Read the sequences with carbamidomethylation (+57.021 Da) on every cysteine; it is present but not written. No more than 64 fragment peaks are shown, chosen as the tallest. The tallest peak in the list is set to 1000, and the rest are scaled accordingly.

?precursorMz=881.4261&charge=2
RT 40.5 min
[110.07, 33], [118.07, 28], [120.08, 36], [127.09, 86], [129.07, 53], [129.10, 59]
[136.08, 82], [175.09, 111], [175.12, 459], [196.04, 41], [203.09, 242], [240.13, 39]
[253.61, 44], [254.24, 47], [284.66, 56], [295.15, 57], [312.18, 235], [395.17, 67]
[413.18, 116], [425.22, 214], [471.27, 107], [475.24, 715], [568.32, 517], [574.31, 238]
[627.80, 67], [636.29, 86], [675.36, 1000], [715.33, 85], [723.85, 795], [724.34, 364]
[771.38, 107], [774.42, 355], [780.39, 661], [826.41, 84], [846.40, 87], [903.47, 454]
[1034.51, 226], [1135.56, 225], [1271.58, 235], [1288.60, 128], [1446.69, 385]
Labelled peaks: {"175.12": "y1+ +R", "312.18": "y2+ +H", "475.24": "y3+ +Y", "574.31": "y4+ +V", "675.36": "y5+ +T", "774.42": "y6+ +V", "903.47": "y7+ +E", "1034.51": "y8+ +M", "1135.56": "y9+ +T", "1288.60": "y10+ +H[Oxidation]", "1446.69": "y12+ +GT", "723.85": "y12++", "780.39": "y13++ +L", "203.09": "b2+ +AM", "295.15": "y2-NH3+", "1271.58": "y10-NH3+", "636.29": "y10-NH3++", "715.33": "y12-NH3++", "771.38": "y13-H2O++", "175.09": "a2+", "413.18": "int. GTH[Oxidation]T", "425.22": "int. LGTH[Oxidation]", "110.07": "imm. H", "136.08": "imm. Y"}
First choice: AMLGTH[Oxidation]TMEVTVYHR (70%); else AMLGTHTM[Oxidation]EVTVYHR (25%)
Source protein: Melanocyte protein PMEL (PMEL, P40967)

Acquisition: Sample from Homo sapiens. The protease used was trypsin. The technique used to fragment the peptides was HCD.